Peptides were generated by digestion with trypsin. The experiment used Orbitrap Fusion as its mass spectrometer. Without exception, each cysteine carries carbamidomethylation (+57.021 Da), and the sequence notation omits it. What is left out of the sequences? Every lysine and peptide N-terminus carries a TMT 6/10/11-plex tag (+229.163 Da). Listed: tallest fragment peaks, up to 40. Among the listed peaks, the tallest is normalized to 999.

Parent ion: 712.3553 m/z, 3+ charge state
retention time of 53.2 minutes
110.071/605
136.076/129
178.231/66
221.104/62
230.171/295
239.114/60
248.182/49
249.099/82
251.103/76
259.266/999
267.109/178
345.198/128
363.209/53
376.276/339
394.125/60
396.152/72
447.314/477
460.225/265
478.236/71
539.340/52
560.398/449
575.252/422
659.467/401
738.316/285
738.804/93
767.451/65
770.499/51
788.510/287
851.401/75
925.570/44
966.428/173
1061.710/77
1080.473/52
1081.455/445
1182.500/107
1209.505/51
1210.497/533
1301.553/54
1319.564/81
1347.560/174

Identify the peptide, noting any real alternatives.
DN(+0.98)N(+0.98)YLDDEHEVIAK 99%

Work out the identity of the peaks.
110.07 immonium H; 136.08 immonium Y; 230.17 whole tag; 239.11 int(EH-CO); 249.10 int(EH-H2O); 267.11 int(EH); 345.20 b1; 376.28 y1; 394.13 int(N(+0.98)N(+0.98)Y); 396.15 int(EHE); 447.31 y2; 460.23 b2; 560.40 y3; 575.25 b3; 659.47 y4; 738.32 b4; 738.80 b10^2; 770.50 y5-H2O; 788.51 y5; 851.40 b5; 925.57 y6; 966.43 b6; 1081.46 b7; 1182.50 a8; 1210.50 b8; 1319.56 a9; 1347.56 b9

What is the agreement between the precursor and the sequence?
m/z calculated: 712.3563. Resulting error: -1.5 ppm.

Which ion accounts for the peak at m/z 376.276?
The ion observed at m/z 376.276 is y1. It represents the last residue (K), charge 1+.